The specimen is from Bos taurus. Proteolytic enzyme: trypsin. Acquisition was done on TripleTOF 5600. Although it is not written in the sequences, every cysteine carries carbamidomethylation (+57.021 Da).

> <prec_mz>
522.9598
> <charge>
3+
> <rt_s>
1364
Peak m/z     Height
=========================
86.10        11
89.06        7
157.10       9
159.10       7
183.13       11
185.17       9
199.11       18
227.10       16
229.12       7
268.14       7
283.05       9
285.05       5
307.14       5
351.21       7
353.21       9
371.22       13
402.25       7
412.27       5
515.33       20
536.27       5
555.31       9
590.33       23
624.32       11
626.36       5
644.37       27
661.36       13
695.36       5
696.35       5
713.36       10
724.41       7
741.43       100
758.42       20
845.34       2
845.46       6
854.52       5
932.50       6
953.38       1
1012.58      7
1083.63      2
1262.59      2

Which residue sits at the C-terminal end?
R (arginine).

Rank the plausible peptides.
WSPIAASLPELVQR, probability 99%

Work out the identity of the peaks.
| m/z | ion |
|---|---|
| 402.25 | y3 |
| 515.33 | y4 |
| 644.37 | y5 |
| 741.43 | y6 |
| 371.22 | y6(2+) |
| 854.52 | y7 |
| 1012.58 | y9 |
| 713.36 | b7 |
| 626.36 | y5-18 |
| 724.41 | y6-17 |
| 695.36 | b7-18 |
| 199.11 | int(PE-28) |
| 227.10 | int(PE) |

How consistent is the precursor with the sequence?
Calculation gives m/z 522.9595, hence an error of +0.6 ppm.

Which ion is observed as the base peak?
The ion at m/z 741.43 is y6, corresponding to the last 6 residues (PELVQR), charge 1+.

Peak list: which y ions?
y3, y4, y5, y6, y7 and y9.

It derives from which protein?
Dynactin subunit 2 (DCTN2, Q3ZCF0), residues 321 to 334.